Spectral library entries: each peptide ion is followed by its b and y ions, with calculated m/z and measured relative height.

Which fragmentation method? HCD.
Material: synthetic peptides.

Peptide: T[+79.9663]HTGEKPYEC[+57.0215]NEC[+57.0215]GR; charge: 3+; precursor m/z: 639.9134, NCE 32
175.119 10 "y1" | 232.140 10 "y2" | 319.080 11 "b2" | 392.171 31 "y3" | 398.147 6 "y6²⁺" | 521.214 22 "y4" | 544.200 6 "y8²⁺" | 592.727 59 "y9²⁺" |
635.257 40 "y5" | 656.774 19 "y10²⁺" | 749.806 28 "y12²⁺" | 795.287 77 "y6" | 800.330 100 "y13²⁺" | 924.330 64 "y7" | 1087.393 38 "y8" | 1184.446 61 "y9"

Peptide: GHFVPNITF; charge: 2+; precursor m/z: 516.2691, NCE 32
166.086 71 "y1" | 195.088 31 "b2" | 267.134 60 "y2" | 269.642 4 "b5²⁺" | 326.664 4 "b6²⁺" | 342.156 72 "b3" | 380.218 2 "y3" | 383.206 3 "b7²⁺" |
433.730 9 "b8²⁺" | 441.224 90 "b4" | 538.277 7 "b5" | 591.314 2 "y5" | 652.320 100 "b6" | 765.404 47 "b7" | 866.452 6 "b8"

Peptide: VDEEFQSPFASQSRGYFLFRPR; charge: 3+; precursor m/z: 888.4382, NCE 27
215.103 25 "b2" | 272.172 5 "y2" | 344.145 16 "b3" | 473.188 21 "b4" | 620.256 5 "b5" | 713.889 4 "y11²⁺" | 748.315 6 "b6" | 757.405 13 "y12²⁺" |
792.923 4 "y13²⁺" | 866.458 5 "y14²⁺" | 914.984 90 "y15²⁺" | 958.500 100 "y16²⁺" | 1022.529 56 "y17²⁺" | 1096.063 43 "y18²⁺" | 1160.585 19 "y19²⁺" | 1196.572 4 "b20²⁺" |
1225.106 11 "y20²⁺" | 1282.620 9 "y21²⁺"

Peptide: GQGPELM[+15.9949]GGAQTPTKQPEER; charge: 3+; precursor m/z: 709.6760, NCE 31
175.119 12 "y1" | 186.087 34 "b2" | 243.109 12 "b3" | 304.162 27 "y2" | 393.709 3 "y6²⁺" | 469.204 2 "b5" | 492.759 28 "y8²⁺" | 530.257 54 "y4" |
543.283 11 "y9²⁺" | 582.288 3 "b6" | 607.312 7 "y10²⁺" | 642.831 7 "y11²⁺" | 658.315 26 "y5" | 671.341 17 "y12²⁺" | 699.852 100 "y13²⁺" | 729.324 4 "b7" |
773.370 90 "y14²⁺" | 786.410 10 "y6" | 829.912 52 "y15²⁺" | 887.458 9 "y7" | 894.433 19 "y16²⁺" | 942.960 25 "y17²⁺" | 971.470 56 "y18²⁺" | 984.511 74 "y8" |
1085.559 15 "y9" | 1213.617 7 "y10" | 1284.654 3 "y11" | 1341.676 2 "y12" | 1398.697 8 "y13"

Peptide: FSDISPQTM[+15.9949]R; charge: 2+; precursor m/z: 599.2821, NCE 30
175.119 18 "y1" | 235.108 25 "b2" | 324.660 13 "y5²⁺" | 350.135 73 "b3" | 368.176 9 "y6²⁺" | 423.202 6 "y3" | 463.219 6 "b4" | 550.251 8 "b5" |
551.261 5 "y4" | 648.313 97 "y5" | 735.345 100 "y6" | 848.429 19 "y7" | 963.456 28 "y8" | 1050.488 15 "y9"

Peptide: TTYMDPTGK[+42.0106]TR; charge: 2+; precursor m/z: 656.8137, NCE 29
203.103 12 "b2" | 276.167 3 "y2" | 351.201 8 "y6²⁺" | 366.166 12 "b3" | 408.714 3 "y7²⁺" | 497.206 1 "b4" | 503.294 5 "y4" | 555.766 3 "y9²⁺" |
604.341 5 "y5" | 612.233 4 "b5" | 701.394 100 "y6" | 816.421 41 "y7" | 947.461 27 "y8" | 1110.525 20 "y9"

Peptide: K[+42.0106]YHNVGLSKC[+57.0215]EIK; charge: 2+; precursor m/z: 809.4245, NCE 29
147.113 18 "y1" | 260.197 30 "y2" | 334.176 10 "b2" | 389.239 7 "y3" | 471.235 54 "b3" | 549.270 29 "y4" | 585.278 32 "b4" | 615.308 7 "b10²⁺" |
642.840 100 "y11²⁺" | 677.365 6 "y5" | 679.830 21 "b11²⁺" | 684.346 56 "b5" | 724.372 10 "y12²⁺" | 736.372 39 "b12²⁺" | 741.368 6 "b6" | 764.397 20 "y6" |
854.452 24 "b7" | 934.503 49 "y8" | 1033.571 27 "y9" | 1147.614 36 "y10" | 1284.673 18 "y11" | 1358.652 7 "b11"

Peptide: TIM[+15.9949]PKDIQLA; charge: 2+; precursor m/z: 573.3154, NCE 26
203.139 52 "y2" | 215.139 37 "b2" | 331.198 3 "y3" | 362.174 30 "b3" | 408.220 3 "b7²⁺" | 466.250 10 "y8²⁺" | 472.250 46 "b8²⁺" | 522.792 1 "y9²⁺" |
528.792 14 "b9²⁺" | 687.404 3 "y6" | 702.349 5 "b6" | 784.456 47 "y7" | 815.433 20 "b7" | 931.492 41 "y8" | 943.492 100 "b8" | 1056.576 2 "b9"

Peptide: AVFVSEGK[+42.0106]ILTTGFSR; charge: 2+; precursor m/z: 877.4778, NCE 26
171.113 15 "b2" | 175.119 5 "y1" | 262.151 13 "y2" | 318.181 77 "b3" | 409.219 6 "y3" | 417.250 20 "b4" | 466.241 26 "y4" | 504.282 8 "b5" |
567.289 32 "y5" | 625.841 1 "y11²⁺" | 633.324 6 "b6" | 668.336 69 "y6" | 669.357 11 "y12²⁺" | 690.346 8 "b7" | 718.891 6 "y13²⁺" | 781.420 71 "y7" |
792.425 12 "y14²⁺" | 860.451 19 "b8" | 894.504 62 "y8" | 973.535 14 "b9" | 1064.610 17 "y9" | 1086.619 6 "b10" | 1121.631 74 "y10" | 1187.667 2 "b11" |
1250.674 38 "y11" | 1337.706 100 "y12" | 1436.774 18 "y13" | 1583.843 7 "y14"

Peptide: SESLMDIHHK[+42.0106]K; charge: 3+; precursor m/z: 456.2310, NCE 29
147.113 8 "y1" | 217.082 48 "b2" | 296.172 9 "y4²⁺" | 304.114 7 "b3" | 317.218 17 "y2" | 352.714 19 "y5²⁺" | 410.227 14 "y6²⁺" | 454.277 31 "y3" |
475.747 61 "y7²⁺" | 532.289 33 "y8²⁺" | 575.805 100 "y9²⁺" | 591.336 23 "y4" | 640.327 6 "y10²⁺" | 704.420 14 "y5" | 819.447 28 "y6" | 950.488 30 "y7"

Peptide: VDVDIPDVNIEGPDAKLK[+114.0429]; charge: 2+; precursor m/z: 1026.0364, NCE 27
215.103 11 "b2" | 261.156 8 "y1" | 314.171 5 "b3" | 374.240 6 "y2" | 429.198 52 "b4" | 502.335 5 "y3" | 542.282 19 "b5" | 573.372 8 "y4" |
755.399 42 "y13²⁺" | 785.452 7 "y6" | 811.941 8 "y14²⁺" | 842.473 20 "y7" | 918.989 5 "y16²⁺" | 971.516 21 "y8" | 1084.600 6 "y9" | 1198.643 21 "y10" |
1297.711 9 "y11" | 1412.738 5 "y12" | 1509.791 100 "y13"